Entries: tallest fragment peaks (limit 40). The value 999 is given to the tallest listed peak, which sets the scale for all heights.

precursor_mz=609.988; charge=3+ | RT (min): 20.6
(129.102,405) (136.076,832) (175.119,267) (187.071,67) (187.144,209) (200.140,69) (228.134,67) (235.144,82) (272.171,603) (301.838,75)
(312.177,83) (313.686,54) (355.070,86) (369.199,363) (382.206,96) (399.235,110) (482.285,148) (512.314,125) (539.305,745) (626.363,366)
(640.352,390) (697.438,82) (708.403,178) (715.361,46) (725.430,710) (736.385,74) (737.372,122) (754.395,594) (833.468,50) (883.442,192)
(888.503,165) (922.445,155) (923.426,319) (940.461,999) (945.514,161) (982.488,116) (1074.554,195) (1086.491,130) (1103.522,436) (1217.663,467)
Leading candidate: KAAQLNVYGENTGLGHR (confidence 0.99)
Calculated monoisotopic mass: 1826.9387 Da
Backbone bonds with an ion: 14 of 16
Protein: Uncharacterized protein (SMACR_09109, A0A8S8ZIB2)
What each peak is: 175.119: y1; 312.177: y2; 369.199: y3; 482.285: y4; 539.305: y5; 640.352: y6; 754.395: y7; 883.442: y8; 940.461: y9; 1103.522: y10; 715.361: y13++; 200.140: b2; 399.235: b4; 512.314: b5; 626.363: b6; 313.686: b6++; 725.430: b7; 888.503: b8; 945.514: b9; 1074.554: b10; 736.385: y7-H2O; 737.372: y7-NH3; 922.445: y9-H2O; 923.426: y9-NH3; 1086.491: y10-NH3; 382.206: b4-NH3; 708.403: b7-NH3; 697.438: a7; 187.071: internal GE; 228.134: internal LN; 136.076: imm Y

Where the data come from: Species of origin: Sordaria macrospora. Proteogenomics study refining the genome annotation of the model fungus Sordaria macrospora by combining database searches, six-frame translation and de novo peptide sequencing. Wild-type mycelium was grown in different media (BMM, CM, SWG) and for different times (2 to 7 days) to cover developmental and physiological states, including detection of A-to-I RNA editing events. Sample conditions: strain: R19027 (wild type); genotype: wild type; genome: PRJNA391581; material: mycelium; time: 7 days; medium: BMM liquid medium; method: trypsin digestion, pH 8. Digestion enzyme: trypsin.